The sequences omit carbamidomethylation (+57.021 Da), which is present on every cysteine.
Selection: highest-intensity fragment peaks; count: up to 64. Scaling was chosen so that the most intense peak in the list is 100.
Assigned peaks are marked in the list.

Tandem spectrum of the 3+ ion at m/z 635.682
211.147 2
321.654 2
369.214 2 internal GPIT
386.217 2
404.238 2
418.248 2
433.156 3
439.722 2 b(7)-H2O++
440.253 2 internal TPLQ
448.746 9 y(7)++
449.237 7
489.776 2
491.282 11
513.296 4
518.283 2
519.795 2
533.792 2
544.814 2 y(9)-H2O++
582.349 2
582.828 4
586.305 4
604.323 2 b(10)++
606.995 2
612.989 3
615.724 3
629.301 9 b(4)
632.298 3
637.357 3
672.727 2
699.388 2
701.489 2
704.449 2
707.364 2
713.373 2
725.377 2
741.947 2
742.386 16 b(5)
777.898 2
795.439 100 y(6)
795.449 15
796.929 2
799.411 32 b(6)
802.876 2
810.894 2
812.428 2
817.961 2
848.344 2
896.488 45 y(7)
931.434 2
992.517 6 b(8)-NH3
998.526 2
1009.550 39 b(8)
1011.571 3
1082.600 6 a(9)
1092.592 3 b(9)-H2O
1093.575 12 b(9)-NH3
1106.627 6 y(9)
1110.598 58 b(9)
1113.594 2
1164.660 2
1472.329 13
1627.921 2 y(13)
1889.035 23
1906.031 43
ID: NYHK[+86.0368]IGPITPLQFYK (probable)
Chemical formula: C92H137N21O23 | Cleavages seen: 7 of 14 | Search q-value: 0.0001 | Protein match: Bleomycin hydrolase (Blmh, Q8R016) | Taxon: Mus musculus | Precursor neutral mass: 1904.024 Da | Stretches of unproven order: N1-Y2, H3-K4, P7-I8, L11-K15

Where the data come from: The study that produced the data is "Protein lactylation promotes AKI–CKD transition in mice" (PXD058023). The sample originates from Mus musculus. Digestion: trypsin. Instrument = timsTOF Pro. Fragment m/z values are singly charged equivalents where a charge could be assigned, and as recorded otherwise.